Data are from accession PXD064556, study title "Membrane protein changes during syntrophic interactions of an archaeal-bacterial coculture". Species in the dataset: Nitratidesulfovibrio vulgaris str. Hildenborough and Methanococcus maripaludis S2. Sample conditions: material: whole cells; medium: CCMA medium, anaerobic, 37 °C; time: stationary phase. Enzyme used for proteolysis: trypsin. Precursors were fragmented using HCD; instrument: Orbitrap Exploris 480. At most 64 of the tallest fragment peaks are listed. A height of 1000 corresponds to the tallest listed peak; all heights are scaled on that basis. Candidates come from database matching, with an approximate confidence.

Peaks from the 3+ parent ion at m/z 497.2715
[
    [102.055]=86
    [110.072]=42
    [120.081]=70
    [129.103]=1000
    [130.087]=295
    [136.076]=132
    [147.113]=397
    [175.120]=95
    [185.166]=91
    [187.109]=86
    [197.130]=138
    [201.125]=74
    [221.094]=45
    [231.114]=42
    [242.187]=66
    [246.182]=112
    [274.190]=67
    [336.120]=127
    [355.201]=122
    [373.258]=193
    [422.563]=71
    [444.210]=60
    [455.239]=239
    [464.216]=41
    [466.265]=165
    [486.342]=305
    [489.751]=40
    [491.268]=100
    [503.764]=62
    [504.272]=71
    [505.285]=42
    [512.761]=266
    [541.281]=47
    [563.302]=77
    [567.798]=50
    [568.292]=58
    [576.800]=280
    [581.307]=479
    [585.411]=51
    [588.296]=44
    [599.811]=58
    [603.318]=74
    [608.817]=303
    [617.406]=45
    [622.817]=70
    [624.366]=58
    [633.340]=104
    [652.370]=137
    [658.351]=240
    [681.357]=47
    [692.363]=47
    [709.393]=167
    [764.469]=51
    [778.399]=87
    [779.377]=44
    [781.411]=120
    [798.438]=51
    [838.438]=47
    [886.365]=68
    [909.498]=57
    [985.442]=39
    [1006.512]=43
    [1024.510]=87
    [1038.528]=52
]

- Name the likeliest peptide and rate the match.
  [-17.0265]-QLLKDAEKDGYVK (very high, 99%)

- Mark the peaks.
  immonium E = 102.055, y1-H2O+ = 129.103, y1-NH3+ = 130.087, immonium Y = 136.076, y1+ = 147.113, a2+ = 197.130, int. GY = 221.094, int. LK = 242.187, y2+ = 246.182, int. DGY = 336.120, y6++ = 355.201, y11+++ = 422.563, int. KDAE = 444.210, y8++ = 455.239, int. KDGY = 464.216, y4+ = 466.265, precursor-H2O+++ = 491.268, b9-H2O++ = 503.764, b9++ = 512.761, b10++ = 541.281, y10-H2O++ = 567.798, y10-NH3++ = 568.292, y10++ = 576.800, b11++ = 622.817, y11++ = 633.340, b6+ = 652.370, y12-NH3++ = 681.357, y6-NH3+ = 692.363, y6+ = 709.393, b7+ = 781.411, y7+ = 838.438, b8+ = 909.498, b9-H2O+ = 1006.512, y9+ = 1024.510